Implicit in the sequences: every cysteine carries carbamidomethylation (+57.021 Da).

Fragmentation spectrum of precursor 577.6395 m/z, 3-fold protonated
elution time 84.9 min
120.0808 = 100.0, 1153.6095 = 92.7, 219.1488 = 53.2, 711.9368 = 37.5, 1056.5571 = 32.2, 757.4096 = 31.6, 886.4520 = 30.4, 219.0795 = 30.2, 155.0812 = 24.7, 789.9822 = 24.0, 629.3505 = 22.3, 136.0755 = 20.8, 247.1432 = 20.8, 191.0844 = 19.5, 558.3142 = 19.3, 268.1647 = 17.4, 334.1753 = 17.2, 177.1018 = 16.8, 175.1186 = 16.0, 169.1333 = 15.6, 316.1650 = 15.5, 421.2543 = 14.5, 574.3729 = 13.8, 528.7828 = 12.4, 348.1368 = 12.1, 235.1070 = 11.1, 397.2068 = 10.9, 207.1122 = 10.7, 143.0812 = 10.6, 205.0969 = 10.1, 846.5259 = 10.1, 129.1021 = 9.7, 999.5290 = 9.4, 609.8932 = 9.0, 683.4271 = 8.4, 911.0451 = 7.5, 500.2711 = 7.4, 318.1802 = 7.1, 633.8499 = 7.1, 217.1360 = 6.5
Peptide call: VFSMIPGLEQAHFVR
ID confidence: confident, 99%
Modified residues: none; Cleavages seen: 12 of 14; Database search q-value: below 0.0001; Source protein: Methylenetetrahydrofolate--tRNA-(uracil-5-)-methyltransferase TrmFO (trmFO, P05428); Residues: 301-315; Taxon: Streptococcus mutans; Precursor neutral mass: 1729.897 Da; Order not fixed by the main ion series: V1-F2, F13-V14
Explained peaks: 175.1186 y1 | 421.2543 y3 | 558.3142 y4 | 629.3505 y5 | 757.4096 y6 | 886.4520 y7 | 999.5290 y8 | 500.2711 y8^2 | 1056.5571 y9 | 528.7828 y9^2 | 1153.6095 y10 | 633.8499 y11^2 | 247.1432 b2 | 334.1753 b3 | 316.1650 b3-18 | 219.1488 a2 | 155.0812 int. PG | 191.0844 int. SM-28 | 207.1122 int. FS-28 | 219.0795 int. SM | 235.1070 int. FS | 268.1647 int. IPG | 397.2068 int. PGLE | 120.0808 F immonium

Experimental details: In terms of species, the sample is from Streptococcus mutans serotype C. The sample: material: cytoplasmic membrane; medium: Terleckyj defined medium; genotype: wild type. Digestion enzyme: trypsin. Instrument = Q Exactive HF.